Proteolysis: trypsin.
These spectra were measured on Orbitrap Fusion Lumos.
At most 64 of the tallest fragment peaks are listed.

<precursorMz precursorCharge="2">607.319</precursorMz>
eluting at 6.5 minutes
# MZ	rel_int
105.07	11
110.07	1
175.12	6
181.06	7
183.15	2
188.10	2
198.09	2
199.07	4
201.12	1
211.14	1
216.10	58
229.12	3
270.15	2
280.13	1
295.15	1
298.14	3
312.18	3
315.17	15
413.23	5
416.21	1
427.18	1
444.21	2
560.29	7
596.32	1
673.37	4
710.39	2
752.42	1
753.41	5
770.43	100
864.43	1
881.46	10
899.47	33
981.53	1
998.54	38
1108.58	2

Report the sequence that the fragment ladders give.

The precursor ion at m/z 607.319 carries charge 2+, so its neutral mass is 1212.623 Da.

y ladder (C-terminus first), start = water + proton (19.018):
y1 175.12: +156.10 = R
y2 312.18: +137.06 = H
y3 413.23: +101.05 = T
y4 560.29: +147.06 = F
y5 673.37: +113.08 = L/I
y6 770.43: +97.06 = P
y7 899.47: +129.04 = E
y8 998.54: +99.07 = V
The gap from the last y ion to the whole peptide (MH+) is 215.09, which corresponds to a gap that could be N + T, or Q + S

b series from the N-terminal end, starting value H+ (1.007):
b2 216.10: +215.09 = a gap that could be N + T, or Q + S
b3 315.17: +99.07 = V
b4 444.21: +129.04 = E

From these steps alone: {215.09}VEPLFTHR. Read L as L or I.

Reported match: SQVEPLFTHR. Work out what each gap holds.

215.09: SQ, 215.091 by calculation
Total: 1212.625 Da calculated, 1212.623 Da from the precursor.

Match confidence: 99%
Annotated peaks: {"Imm-H": 110.07, "y1": 175.12, "internal-PL-CO": 183.15, "a2": 188.10, "b2-H2O": 198.09, "b2-NH3": 199.07, "internal-VE-CO": 201.12, "internal-PL": 211.14, "b2": 216.10, "internal-VE": 229.12, "y2-NH3": 295.15, "b3-NH3": 298.14, "y2": 312.18, "b3": 315.17, "y3": 413.23, "a4": 416.21, "b4-NH3": 427.18, "b4": 444.21, "y4": 560.29, "internal-PLFTH": 596.32, "y5": 673.37, "y6-H2O": 752.42, "y6-NH3": 753.41, "y6": 770.43, "y7-H2O": 881.46, "y7": 899.47, "y8": 998.54, "y9-H2O": 1108.58}